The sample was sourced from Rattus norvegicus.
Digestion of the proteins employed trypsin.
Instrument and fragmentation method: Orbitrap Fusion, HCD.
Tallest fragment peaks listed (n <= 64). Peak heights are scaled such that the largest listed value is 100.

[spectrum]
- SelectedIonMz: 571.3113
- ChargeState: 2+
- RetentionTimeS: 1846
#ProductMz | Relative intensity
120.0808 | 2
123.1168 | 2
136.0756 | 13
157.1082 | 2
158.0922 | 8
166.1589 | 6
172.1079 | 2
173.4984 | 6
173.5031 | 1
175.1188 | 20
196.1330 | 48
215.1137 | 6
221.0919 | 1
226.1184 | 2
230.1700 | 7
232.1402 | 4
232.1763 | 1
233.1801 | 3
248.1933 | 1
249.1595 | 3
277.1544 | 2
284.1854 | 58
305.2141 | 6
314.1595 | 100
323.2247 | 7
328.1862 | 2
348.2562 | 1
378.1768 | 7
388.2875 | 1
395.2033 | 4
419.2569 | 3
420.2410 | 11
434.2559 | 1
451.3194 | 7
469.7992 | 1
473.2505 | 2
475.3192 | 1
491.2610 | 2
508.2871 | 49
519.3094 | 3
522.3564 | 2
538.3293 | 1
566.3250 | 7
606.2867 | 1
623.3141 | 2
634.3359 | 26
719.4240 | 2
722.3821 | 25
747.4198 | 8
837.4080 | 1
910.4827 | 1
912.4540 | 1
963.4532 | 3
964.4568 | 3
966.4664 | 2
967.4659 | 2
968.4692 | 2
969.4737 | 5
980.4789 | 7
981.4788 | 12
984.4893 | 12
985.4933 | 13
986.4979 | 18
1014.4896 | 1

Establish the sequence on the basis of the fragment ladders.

Precursor at m/z 571.3113 and 2+, hence neutral mass 1140.608 Da.

y series, reading in from the C-terminus, initial value water plus a proton (19.018):
y1 175.1188: +156.1010 = R
y2 232.1402: +57.0214 = G
y3 395.2033: +163.0631 = Y
y4 508.2871: +113.0838 = L/I
y5 623.3141: +115.0270 = D
y6 722.3821: +99.0680 = V
Delta (MH+ - last y): 419.23 = D with the terminal +304.21

The b-ion series, read from the N-terminus, with a start of 1.007 (one proton):
b1 420.2410: +419.2337 = D with the terminal +304.21
b2 519.3094: +99.0684 = V
b3 634.3359: +115.0265 = D
b4 747.4198: +113.0839 = L/I
b5 910.4827: +163.0629 = Y
Last b ion to whole peptide (MH+, less water): 213.12 = possibly G + R, or N + V (order not shown)

The matched peptide reads (tmtpro)-DVDLYGR and has a calculated mass of 1140.610 Da. The masses do not tell L from I, so that choice is not read from the ladders.

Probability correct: 0.99
Explained peaks: 175.12 y1, 232.14 y2, 395.20 y3, 508.29 y4, 623.31 y5, 722.38 y6, 420.24 b1, 519.31 b2, 634.34 b3, 747.42 b4, 910.48 b5, 157.11 y1-H2O, 158.09 y1-NH3, 215.11 y2-NH3, 378.18 y3-NH3, 491.26 y4-NH3, 606.29 y5-NH3, 719.42 a4, 328.19 VDL internal, 136.08 imm(Y), 305.21 intact tag